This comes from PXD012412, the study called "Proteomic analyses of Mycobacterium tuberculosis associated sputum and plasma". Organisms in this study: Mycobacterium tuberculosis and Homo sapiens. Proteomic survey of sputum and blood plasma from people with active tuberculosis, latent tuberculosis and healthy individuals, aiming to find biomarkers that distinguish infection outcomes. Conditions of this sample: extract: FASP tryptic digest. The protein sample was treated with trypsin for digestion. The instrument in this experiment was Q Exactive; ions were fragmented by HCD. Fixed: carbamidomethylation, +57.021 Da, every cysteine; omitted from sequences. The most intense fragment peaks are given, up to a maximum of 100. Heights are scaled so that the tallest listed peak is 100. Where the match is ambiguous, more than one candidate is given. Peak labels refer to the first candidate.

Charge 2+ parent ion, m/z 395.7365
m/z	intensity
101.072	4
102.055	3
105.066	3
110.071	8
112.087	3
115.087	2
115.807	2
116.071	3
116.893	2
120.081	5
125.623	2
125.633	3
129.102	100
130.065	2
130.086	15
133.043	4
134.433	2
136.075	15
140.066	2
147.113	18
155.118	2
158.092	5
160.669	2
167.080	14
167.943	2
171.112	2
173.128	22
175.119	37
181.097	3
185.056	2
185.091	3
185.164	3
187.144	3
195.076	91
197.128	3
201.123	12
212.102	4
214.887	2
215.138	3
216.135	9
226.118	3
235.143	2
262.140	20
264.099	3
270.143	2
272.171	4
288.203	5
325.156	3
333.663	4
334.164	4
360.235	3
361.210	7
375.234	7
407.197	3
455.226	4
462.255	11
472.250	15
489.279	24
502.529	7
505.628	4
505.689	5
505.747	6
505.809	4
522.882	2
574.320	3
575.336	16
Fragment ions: y1-H2O = 129.102 | y1-NH3 = 130.086 | y1 = 147.113 | b2 = 216.135 | y2 = 262.140 | y3 = 361.210 | y4 = 462.255 | y5 = 575.336
Peptide call: SKLTVDK (very strong, 98%)
PTMs: none | Intensity explained: 33% | Cleavages seen: 5 of 6 | Specificity: one end was not made by the enzyme